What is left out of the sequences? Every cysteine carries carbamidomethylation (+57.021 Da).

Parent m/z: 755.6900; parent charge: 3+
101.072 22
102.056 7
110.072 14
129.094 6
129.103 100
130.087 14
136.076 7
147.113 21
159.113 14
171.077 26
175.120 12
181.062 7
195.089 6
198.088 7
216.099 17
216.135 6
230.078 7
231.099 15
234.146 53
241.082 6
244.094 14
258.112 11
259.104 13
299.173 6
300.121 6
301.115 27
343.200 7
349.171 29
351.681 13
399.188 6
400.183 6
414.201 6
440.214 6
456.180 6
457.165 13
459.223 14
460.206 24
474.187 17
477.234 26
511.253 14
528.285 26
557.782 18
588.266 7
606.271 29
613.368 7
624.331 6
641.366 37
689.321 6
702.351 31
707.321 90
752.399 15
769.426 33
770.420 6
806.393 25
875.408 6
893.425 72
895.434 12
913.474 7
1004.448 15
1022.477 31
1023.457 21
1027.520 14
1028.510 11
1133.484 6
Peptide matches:
1. KVDNALQSGNSQESVTEQDSK picked at isotope +1 - 0.50
2. KVDNALQSGNSQ(deam)ESVTEQDSK - 0.25
3. KVDNALQSGN(deam)SQESVTEQDSK - 0.10
Neutral mass: 2264.048 Da (M+1 peak)
Fragment assignments, assuming the first: y1-H2O at 129.103; y6 at 707.321; y8 at 893.425; y2 at 234.146; b6 at 641.366; b7 at 769.426; y9 at 1022.477; y5 at 606.271; y3 at 349.171; internal-DNA at 301.115; y4 at 477.234; b5 at 528.285; y7 at 806.393; y4-NH3 at 460.206; imm(Q) at 101.072; y1 at 147.113; b11(2+) at 557.782; internal-TEQD at 474.187; internal-QS at 216.099; internal-TE at 231.099; y9-H2O at 1004.448; b7-NH3 at 752.399; b10 at 1027.520; y1-NH3 at 130.087; b5-NH3 at 511.253; y4-H2O at 459.223; internal-QD at 244.094; internal-SGN at 259.104; internal-QE at 258.112; internal-DN at 230.078; b9 at 913.474; imm(E) at 102.056; b3 at 343.200; y5-H2O at 588.266; a6 at 613.368; internal-QS-H2O at 198.088; y6-H2O at 689.321; b6-NH3 at 624.331; internal-NAL at 299.173; b4-NH3 at 440.214; internal-VDNA at 400.183; internal-DNAL at 414.201; y8-H2O at 875.408; y2-H2O at 216.135

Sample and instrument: The biological source of the sample is Homo sapiens. Spectra were acquired by HCD fragmentation.